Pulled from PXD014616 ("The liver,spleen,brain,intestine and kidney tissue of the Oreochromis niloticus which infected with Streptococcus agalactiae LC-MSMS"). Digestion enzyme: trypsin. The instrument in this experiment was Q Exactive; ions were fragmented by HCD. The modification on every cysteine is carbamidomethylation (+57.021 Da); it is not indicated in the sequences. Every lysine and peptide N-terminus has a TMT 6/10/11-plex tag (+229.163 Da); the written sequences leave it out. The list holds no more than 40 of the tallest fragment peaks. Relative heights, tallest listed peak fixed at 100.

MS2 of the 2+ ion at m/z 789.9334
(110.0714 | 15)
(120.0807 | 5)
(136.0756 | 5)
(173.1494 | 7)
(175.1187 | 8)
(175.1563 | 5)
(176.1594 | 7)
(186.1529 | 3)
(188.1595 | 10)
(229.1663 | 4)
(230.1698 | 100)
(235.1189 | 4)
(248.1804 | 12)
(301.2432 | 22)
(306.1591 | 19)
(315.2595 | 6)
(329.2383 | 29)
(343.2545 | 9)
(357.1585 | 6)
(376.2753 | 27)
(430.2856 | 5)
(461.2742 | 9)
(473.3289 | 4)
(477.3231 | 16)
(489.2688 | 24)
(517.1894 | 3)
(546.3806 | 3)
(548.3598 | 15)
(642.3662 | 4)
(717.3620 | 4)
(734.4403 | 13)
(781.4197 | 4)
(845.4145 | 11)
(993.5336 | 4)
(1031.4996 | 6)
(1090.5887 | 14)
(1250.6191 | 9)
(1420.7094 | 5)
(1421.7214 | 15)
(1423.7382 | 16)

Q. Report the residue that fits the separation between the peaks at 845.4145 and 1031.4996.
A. With a residue mass of 186.0793, tryptophan (W) matches the gap of 186.0851.

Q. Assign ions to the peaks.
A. 376.2753 (y1+ +K) | 477.3231 (y2+ +T) | 548.3598 (y3+ +A) | 734.4403 (y4+ +W) | 993.5336 (y6+ +MQ) | 1090.5887 (y7+ +P) | 1250.6191 (y8+ +C) | 329.2383 (b1+ +V) | 489.2688 (b2+ +C) | 717.3620 (b4+ +PM) | 845.4145 (b5+ +Q) | 1031.4996 (b6+ +W) | 301.2432 (a1+) | 461.2742 (a2+) | 781.4197 (parent-NH3++) | 357.1585 (internal-PMQ) | 517.1894 (internal-CPMQ) | 230.1698 (intact tag)

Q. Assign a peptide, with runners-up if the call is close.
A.
- VCPMQWATK (99%)